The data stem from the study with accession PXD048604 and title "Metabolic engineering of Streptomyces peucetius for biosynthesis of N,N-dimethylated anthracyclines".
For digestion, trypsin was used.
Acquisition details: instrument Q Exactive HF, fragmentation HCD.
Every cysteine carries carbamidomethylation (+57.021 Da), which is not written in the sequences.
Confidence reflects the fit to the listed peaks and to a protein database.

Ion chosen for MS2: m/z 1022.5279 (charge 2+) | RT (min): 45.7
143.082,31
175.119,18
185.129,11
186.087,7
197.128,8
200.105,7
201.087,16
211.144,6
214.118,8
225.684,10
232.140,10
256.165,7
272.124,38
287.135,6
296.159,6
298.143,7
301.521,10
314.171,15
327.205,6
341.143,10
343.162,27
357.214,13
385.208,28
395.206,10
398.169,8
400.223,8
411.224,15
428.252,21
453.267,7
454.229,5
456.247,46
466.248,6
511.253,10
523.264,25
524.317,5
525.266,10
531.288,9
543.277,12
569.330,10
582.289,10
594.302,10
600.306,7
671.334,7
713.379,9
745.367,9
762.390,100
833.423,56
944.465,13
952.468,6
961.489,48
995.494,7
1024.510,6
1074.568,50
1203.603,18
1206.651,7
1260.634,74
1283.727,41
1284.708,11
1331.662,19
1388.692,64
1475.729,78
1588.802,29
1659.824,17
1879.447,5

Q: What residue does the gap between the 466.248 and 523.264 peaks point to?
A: A gap of 57.016 fits glycine (G), residue mass 57.021.

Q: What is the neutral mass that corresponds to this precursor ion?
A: Taking the proton mass 1.00728 off the m/z and then multiplying by 2 gives 2043.041 Da.

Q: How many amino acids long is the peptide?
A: Number of residues: 22.

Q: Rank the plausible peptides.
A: AAEIALSGAGEIQAPAAGAYGR
Estimated probability: 99%

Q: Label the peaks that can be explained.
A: 175.119 [y1], 232.140 [y2], 395.206 [y3], 466.248 [y4], 523.264 [y5], 594.302 [y6], 762.390 [y8], 833.423 [y9], 961.489 [y10], 1074.568 [y11], 1203.603 [y12], 1260.634 [y13], 1331.662 [y14], 1388.692 [y15], 1475.729 [y16], 1588.802 [y17], 1659.824 [y18], 143.082 [b2], 272.124 [b3], 385.208 [b4], 456.247 [b5], 569.330 [b6], 713.379 [b8], 745.367 [y8-NH3], 944.465 [y10-NH3], 952.468 [b11-H2O], 357.214 [a4], 428.252 [a5], 185.129 [int IA], 186.087 [int GAG], 200.105 [int QA], 201.087 [int AE], 296.159 [int AEI-H2O], 314.171 [int AEI]

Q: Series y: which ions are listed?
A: y1, y2, y3, y4, y5, y6, y8, y9, y10, y11, y12, y13, y14, y15, y16, y17 and y18.